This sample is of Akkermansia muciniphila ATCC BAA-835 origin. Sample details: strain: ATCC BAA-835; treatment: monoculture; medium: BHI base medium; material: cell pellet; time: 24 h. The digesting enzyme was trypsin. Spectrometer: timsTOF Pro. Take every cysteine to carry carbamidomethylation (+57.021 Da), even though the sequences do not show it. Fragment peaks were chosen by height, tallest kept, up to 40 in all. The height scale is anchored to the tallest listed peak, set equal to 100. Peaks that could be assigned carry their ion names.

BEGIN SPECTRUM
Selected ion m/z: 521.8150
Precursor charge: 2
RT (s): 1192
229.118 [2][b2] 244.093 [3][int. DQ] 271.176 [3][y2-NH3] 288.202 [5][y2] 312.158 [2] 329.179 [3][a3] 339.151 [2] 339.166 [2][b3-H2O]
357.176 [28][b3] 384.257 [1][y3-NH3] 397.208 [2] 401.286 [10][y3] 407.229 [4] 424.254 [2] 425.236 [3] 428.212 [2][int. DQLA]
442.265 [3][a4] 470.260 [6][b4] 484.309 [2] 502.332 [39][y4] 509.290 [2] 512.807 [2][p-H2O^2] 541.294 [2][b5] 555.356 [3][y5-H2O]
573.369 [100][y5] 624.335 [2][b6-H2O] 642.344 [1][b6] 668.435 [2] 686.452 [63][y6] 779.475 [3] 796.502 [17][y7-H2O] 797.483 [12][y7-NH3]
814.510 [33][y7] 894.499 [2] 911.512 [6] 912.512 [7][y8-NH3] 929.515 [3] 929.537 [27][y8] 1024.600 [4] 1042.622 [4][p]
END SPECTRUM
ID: LDQLATLLR (99%)
Modified residues: none; Formula: C46H83N13O14; Calculated monoisotopic mass: 1041.6182 Da; Bonds covered: 7 of 8; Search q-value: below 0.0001; Precursor neutral mass: 1041.615 Da; Residues the ladder does not order: L8-R9